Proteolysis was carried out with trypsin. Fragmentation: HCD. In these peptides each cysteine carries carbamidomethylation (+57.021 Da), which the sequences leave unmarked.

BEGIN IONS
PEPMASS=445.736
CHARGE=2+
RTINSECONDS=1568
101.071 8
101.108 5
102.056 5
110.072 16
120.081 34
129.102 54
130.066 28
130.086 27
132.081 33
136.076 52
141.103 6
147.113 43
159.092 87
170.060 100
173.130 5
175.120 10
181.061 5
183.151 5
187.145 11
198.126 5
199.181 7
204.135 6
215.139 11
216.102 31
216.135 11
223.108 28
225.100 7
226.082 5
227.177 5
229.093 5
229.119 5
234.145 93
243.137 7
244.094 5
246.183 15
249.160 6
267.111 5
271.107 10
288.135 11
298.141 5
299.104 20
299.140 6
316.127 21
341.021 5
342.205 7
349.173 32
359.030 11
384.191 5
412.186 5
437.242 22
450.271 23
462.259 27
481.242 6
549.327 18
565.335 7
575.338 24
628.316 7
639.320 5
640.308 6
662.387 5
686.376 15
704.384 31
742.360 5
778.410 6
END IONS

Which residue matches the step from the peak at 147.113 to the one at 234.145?
The observed gap, 87.032, agrees with the residue mass of serine (S), 87.032.

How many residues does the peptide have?
7 residues long.

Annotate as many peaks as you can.
y1 147.113
y2 234.145
y3 349.173
y4 462.259
y5 575.338
y6 704.384
b2 316.127
y1-H2O 129.102
y1-NH3 130.086
y2-H2O 216.135
y6-H2O 686.376
b5-H2O 639.320
a2 288.135
internal IID 342.205
imm. K 101.108
imm. E 102.056
imm. W 159.092

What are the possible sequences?
WEIIDSK
Match confidence: 0.99
Runners-up: -

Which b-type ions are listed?
b2.

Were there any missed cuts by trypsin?
It has none.

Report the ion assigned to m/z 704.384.
Peak m/z 704.384 -> y6: the last 6 residues (EIIDSK), charge 1+.

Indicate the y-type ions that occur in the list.
y1, y2, y3, y4, y5 and y6.